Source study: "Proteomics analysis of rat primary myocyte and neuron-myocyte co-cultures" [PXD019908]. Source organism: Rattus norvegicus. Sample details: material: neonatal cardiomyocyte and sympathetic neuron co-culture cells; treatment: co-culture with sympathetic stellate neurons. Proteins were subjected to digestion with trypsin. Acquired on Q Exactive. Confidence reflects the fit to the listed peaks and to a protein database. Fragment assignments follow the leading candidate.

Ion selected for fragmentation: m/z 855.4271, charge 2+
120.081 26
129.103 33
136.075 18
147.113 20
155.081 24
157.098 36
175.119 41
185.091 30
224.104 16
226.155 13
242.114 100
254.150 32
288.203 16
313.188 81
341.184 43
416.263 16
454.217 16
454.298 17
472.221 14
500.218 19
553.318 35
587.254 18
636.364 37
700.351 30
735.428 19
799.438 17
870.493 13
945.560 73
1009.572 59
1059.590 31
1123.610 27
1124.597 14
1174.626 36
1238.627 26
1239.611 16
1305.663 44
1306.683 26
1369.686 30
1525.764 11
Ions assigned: 175.119 (y1 +R), 288.203 (y2 +L), 416.263 (y3 +Q), 553.318 (y4 +H), 700.351 (y5 +M[+15.9949]), 799.438 (y6 +V), 1009.572 (y8 +PL), 1123.610 (y9 +N), 1238.627 (y10 +D), 1369.686 (y11 +M), 1525.764 (y13 +GV), 185.091 (b2 +SP), 242.114 (b3 +G), 341.184 (b4 +V), 472.221 (b5 +M), 587.254 (b6 +D), 735.428 (y6-CH4SO), 945.560 (y8-CH4SO), 224.104 (b3-H2O), 454.217 (b5-H2O), 157.098 (a2), 313.188 (a4), 155.081 (internal PG), 254.150 (internal PGV), 500.218 (internal PGVMD)
Interpretation: SPGVMDNPLVM[+15.9949]HQLR [very strong]
Mods: oxidation on M11
Calculated mass: 1708.8389 Da
Precursor mass error: +0.4 ppm
Intensity explained: 71%
Organism: Rattus norvegicus
Residues whose order the peaks leave open: S1-P2, P8-L9